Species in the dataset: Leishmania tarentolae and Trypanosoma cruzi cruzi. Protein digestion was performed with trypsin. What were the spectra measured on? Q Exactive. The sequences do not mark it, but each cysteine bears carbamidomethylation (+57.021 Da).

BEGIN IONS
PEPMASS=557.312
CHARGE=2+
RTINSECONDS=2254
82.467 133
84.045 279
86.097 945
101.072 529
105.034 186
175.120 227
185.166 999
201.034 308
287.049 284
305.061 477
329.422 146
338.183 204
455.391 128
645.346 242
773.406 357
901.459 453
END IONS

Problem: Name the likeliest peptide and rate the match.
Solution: LVQQGHIYR (prob. 99%)

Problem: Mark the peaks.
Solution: a2 185.166; immonium L/I 86.097; immonium Q 101.072; y7 901.459; y6 773.406; immonium Q-NH3 84.045; y5 645.346; y1 175.120; y2 338.183

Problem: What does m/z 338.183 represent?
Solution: What appears at m/z 338.183 is y2, namely the last 2 residues (YR), charge 1+.

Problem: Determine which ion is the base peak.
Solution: That's a2 at m/z 185.166, in other words the first 2 residues (LV), charge 1+, minus CO.

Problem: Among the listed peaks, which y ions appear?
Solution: y1, y2, y5, y6 and y7.